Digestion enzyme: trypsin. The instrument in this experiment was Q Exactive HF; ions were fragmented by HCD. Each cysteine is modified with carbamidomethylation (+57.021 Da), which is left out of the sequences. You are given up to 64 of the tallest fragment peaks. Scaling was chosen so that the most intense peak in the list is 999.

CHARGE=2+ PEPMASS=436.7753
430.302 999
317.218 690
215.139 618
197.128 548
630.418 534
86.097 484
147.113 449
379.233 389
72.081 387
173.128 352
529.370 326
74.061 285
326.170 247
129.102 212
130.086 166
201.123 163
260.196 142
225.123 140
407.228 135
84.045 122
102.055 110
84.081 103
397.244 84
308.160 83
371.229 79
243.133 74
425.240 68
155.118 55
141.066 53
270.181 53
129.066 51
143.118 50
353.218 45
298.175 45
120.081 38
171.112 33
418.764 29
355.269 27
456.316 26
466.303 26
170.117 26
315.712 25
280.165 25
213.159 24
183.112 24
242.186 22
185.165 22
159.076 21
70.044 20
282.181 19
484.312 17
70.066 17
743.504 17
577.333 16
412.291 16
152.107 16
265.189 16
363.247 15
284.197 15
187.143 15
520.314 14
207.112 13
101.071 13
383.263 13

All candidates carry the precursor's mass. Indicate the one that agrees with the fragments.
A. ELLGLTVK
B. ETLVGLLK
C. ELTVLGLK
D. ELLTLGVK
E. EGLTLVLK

(C)

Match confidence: very high, 99%
Fragment annotation: 147.113 = y1+ +K | 260.196 = y2+ +L | 317.218 = y3+ +G | 430.302 = y4+ +L | 529.370 = y5+ +V | 265.189 = y5++ | 630.418 = y6+ +T | 315.712 = y6++ | 743.504 = y7+ +L | 243.133 = b2+ +EL | 129.102 = y1-H2O+ | 130.086 = y1-NH3+ | 242.186 = y2-H2O+ | 412.291 = y4-H2O+ | 363.247 = y7-H2O++ | 225.123 = b2-H2O+ | 326.170 = b3-H2O+ | 425.240 = b4-H2O+ | 102.055 = a1+ | 215.139 = a2+ | 143.118 = internal LG-CO | 171.112 = internal LG | 173.128 = internal TV-CO | 183.112 = internal TV-H2O | 185.165 = internal VL-CO | 201.123 = internal TV | 213.159 = internal VL | 270.181 = internal VLG | 284.197 = internal LGL | 371.229 = internal TVLG | 383.263 = internal VLGL | 72.081 = immonium V | 74.061 = immonium T | 84.045 = immonium E-H2O | 84.081 = immonium K-NH3 | 86.097 = immonium L/I